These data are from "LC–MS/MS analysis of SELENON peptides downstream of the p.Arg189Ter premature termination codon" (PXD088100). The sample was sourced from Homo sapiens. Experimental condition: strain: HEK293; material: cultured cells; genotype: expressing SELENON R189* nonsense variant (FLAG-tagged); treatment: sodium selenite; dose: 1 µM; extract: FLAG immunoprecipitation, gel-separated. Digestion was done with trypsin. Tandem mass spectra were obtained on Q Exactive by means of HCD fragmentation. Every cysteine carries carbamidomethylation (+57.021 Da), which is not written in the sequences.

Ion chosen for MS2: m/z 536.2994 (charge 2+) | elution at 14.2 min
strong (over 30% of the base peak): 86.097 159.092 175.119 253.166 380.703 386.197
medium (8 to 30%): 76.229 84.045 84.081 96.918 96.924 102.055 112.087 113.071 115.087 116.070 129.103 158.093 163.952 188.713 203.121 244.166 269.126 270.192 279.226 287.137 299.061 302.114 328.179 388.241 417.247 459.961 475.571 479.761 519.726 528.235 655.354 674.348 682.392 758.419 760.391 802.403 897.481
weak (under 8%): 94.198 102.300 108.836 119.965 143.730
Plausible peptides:
#1 LRQQEIER	almost certain, 99%
Modifications: none | Chemical formula: C44H78N16O15 | Theoretical neutral mass: 1070.5833 Da | Explained intensity: 48% | Cleavages seen: 5 of 7 | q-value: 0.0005 | From protein: Protein Red (IK, Q13123) | Position in protein: 84-91
Labelled peaks:
* 175.119 = y1 +R
* 417.247 = y3 +IE
* 674.348 = y5 +QE
* 802.403 = y6 +Q
* 479.761 = y7^2 +R
* 270.192 = b2 +LR
* 655.354 = b5 +QQE
* 328.179 = b5^2
* 897.481 = b7 +IE
* 158.093 = y1-17
* 287.137 = y2-17
* 253.166 = b2-17
* 84.045 = Imm-E-18
* 86.097 = Imm-L/I
* 102.055 = Imm-E
* 112.087 = Imm-R-17